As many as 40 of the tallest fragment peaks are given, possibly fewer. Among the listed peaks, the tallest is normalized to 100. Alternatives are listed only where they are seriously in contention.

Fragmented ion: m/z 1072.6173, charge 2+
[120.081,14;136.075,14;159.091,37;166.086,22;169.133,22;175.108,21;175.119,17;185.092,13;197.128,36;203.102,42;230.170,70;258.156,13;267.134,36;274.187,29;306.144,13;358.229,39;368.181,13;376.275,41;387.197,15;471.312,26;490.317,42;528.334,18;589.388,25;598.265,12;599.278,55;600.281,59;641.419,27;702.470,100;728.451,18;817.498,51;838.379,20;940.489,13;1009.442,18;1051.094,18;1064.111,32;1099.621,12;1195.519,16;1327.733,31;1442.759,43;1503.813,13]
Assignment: [+229.1629]-QLGLSLEELDN[+0.9840]LVNK[+229.1629]
ID confidence: 99%
Formula: C89[13C]8H164N20[15N]2O31 | Share of listed intensity explained: 51% | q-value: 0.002 | Protein's organism: Oceanidesulfovibrio marinus | Precursor neutral mass: 2143.220 Da | Order taken from the database: L6-E8, L9-D10
Interpreted peaks: 376.275 is y1, 490.317 is y2, 589.388 is y3, 702.470 is y4, 817.498 is y5, 1503.813 is y11, 358.229 is b1, 471.312 is b2, 528.334 is b3, 641.419 is b4, 728.451 is b5, 1099.621 is b8, 1327.733 is b10, 1442.759 is b11, 1064.111 is precursor-17^2+, 230.170 is tag ion

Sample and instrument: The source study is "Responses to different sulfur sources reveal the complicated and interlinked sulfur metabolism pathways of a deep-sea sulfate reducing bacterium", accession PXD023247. Biological source: Oceanidesulfovibrio marinus. The sample: run type: fraction series; strain: CS1; material: cells. The enzyme used for digestion was trypsin. For these measurements the instrument was Q Exactive Plus and fragmentation was done by HCD.